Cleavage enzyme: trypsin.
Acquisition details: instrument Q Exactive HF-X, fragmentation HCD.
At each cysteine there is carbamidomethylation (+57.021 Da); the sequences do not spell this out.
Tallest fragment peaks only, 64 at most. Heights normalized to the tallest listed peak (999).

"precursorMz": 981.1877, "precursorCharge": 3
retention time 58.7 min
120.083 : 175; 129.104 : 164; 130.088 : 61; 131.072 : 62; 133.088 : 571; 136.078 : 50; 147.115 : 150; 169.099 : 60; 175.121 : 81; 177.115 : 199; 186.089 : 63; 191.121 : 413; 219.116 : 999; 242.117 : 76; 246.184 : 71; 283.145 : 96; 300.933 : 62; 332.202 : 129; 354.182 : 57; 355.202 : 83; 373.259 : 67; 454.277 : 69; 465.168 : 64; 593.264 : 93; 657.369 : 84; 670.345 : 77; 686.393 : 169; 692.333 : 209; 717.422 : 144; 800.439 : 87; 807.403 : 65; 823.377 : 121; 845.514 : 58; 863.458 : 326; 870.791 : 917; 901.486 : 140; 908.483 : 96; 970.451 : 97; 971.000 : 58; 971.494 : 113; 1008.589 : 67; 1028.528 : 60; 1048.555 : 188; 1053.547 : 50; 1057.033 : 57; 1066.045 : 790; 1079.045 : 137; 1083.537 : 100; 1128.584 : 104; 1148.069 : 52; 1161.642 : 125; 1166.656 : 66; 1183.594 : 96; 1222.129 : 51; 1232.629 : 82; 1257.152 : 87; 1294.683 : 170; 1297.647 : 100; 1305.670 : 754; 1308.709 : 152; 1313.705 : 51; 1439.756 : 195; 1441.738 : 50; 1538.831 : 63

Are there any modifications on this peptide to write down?
No reportable modification.

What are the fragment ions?
mz,ion
120.08,immonium F
129.10,y1-H2O
130.09,y1-NH3
136.08,immonium Y
147.12,y1
191.12,a2
219.12,b2
242.12,internal-PGS
246.18,y2
332.20,b3
355.20,internal-IPGS
657.37,y12 2+
686.39,b7
717.42,y7
845.51,y8
870.79,y24 3+
908.48,y25 3+
971.00,y17 2+
971.49,y17 2+ isotope
1008.59,y9
1028.53,y18 2+
1079.05,y19 2+
1128.58,y20 2+
1166.66,y11
1257.15,y23 2+
1305.67,y24 2+
1313.71,y12

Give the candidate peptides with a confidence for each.
AFIPGSLVTDHFVEDFSAYKGETLAVK - almost certain